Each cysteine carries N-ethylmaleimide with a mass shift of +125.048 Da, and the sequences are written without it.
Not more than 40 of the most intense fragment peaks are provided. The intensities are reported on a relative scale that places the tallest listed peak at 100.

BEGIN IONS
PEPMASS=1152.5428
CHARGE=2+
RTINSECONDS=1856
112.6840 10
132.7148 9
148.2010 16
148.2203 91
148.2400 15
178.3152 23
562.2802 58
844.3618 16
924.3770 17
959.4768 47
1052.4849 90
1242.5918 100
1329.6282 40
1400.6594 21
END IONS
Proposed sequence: TVPETSTSTASPGEPTQAPGSSSK
Reliability: very likely, 90%
Competing matches: nothing close
Modified residues: none
Error: -2.4 ppm
Share of listed intensity explained: 64%
Bonds covered: 6 of 23
Organism: Rhodotorula toruloides
Observed mass: 2303.071 Da
Fragment assignments: y6 (562.28) | y10 (959.48) | y22^2+ (1052.48) | y13 (1242.59) | y14 (1329.63) | y15 (1400.66)

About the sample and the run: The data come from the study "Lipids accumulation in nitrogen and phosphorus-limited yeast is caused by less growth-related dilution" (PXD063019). Species in the dataset: Yarrowia lipolytica and Rhodotorula toruloides. Conditions of this sample: strain: IFO0880; material: cells; method: label-free data-dependent acquisition, Orbitrap Fusion Lumos. The peptides come from proteins digested with trypsin. Note that fragmentation was by HCD.